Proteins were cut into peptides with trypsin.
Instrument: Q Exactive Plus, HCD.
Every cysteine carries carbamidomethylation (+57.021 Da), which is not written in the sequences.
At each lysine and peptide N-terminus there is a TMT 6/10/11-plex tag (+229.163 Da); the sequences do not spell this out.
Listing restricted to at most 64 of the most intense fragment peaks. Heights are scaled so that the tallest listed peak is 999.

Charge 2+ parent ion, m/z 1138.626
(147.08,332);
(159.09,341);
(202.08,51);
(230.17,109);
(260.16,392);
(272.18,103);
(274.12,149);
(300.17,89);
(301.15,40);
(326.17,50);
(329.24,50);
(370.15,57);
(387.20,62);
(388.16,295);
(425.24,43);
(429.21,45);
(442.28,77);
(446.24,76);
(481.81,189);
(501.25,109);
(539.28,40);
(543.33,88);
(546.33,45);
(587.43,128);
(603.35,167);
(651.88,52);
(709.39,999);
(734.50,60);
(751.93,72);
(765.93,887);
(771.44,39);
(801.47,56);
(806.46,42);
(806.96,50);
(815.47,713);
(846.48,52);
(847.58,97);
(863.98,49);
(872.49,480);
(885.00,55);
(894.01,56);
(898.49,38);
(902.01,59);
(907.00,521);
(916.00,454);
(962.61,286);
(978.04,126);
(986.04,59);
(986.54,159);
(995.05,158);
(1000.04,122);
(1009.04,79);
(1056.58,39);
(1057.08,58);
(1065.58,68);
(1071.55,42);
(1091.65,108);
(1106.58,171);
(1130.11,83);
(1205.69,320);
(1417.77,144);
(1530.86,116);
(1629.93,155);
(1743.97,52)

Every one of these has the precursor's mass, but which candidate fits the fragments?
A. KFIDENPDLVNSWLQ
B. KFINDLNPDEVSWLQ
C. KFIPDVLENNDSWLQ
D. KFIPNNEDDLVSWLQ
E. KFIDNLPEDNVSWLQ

Candidate A: KFIDENPDLVNSWLQ. b and y ions matched: 22 for A, 11 for B, 11 for C, 11 for D and 14 for E.

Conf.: very strong
Explained peaks: 147.08 [y1] | 159.09 [Imm-W] | 202.08 [NS internal] | 230.17 [cleaved tag] | 260.16 [y2] | 272.18 [WL-CO internal] | 274.12 [SW internal] | 300.17 [WL internal] | 301.15 [VNS internal] | 326.17 [PDL internal] | 370.15 [NSW-H2O internal] | 387.20 [SWL internal] | 388.16 [NSW internal] | 425.24 [PDLV internal] | 429.21 [y3-NH3] | 446.24 [y3] | 501.25 [NSWL internal] | 539.28 [PDLVN internal] | 587.43 [b1] | 651.88 [b7++] | 709.39 [b8++] | 734.50 [b2] | 765.93 [b9++] | 806.46 [b10-H2O++] | 806.96 [b10-NH3++] | 815.47 [b10++] | 847.58 [b3] | 863.98 [b11-NH3++] | 872.49 [b11++] | 907.00 [b12-H2O++] | 916.00 [b12++] | 962.61 [b4] | 1000.04 [b13-H2O++] | 1009.04 [b13++] | 1056.58 [b14-H2O++] | 1057.08 [b14-NH3++] | 1065.58 [b14++] | 1071.55 [y9] | 1091.65 [b5] | 1130.11 [precursor-NH3++] | 1205.69 [b6] | 1417.77 [b8] | 1530.86 [b9] | 1629.93 [b10] | 1743.97 [b11]
Another precursor seems to contribute: VVDVEGPM[Oxidation]GWDYAAVPLGR (2+, m/z 1138.59): 442.28 [y4] | 543.33 [b3] | 771.44 [b5] | 846.48 [y8]